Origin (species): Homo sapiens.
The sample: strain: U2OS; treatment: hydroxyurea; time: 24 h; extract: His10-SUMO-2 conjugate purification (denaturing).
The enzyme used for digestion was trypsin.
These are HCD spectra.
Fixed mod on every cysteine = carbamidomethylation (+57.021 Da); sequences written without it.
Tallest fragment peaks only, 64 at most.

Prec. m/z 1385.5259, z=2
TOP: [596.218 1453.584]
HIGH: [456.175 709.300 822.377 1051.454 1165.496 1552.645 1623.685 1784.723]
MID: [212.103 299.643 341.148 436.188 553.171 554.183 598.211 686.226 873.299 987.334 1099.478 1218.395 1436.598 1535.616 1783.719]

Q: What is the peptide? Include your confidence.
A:
1. DDDPNEDWCAVCQNGGDLLCCEK [0.99]

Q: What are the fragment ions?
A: 212.103 (PN internal) | 341.148 (PNE internal) | 436.188 (y3) | 456.175 (DPNE internal) | 596.218 (y4) | 686.226 (b6) | 709.300 (y5) | 822.377 (y6) | 987.334 (b8) | 1051.454 (y9) | 1165.496 (y10) | 1218.395 (b10) | 1453.584 (y12) | 1535.616 (y13-17) | 1552.645 (y13) | 1623.685 (y14) | 1783.719 (y15) | 1784.723 (y15 13C)

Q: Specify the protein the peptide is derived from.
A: E3 ubiquitin-protein ligase TRIM33 (TRIM33, Q9UPN9), residues 882 to 904.

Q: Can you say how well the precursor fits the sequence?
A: The calculated m/z comes out at 1385.5278, for an error of -1.4 ppm.

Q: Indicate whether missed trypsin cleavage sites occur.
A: No missed cleavages.

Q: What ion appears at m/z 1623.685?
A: m/z 1623.685 is y14: the last 14 residues (AVCQNGGDLLCCEK), charge 1+.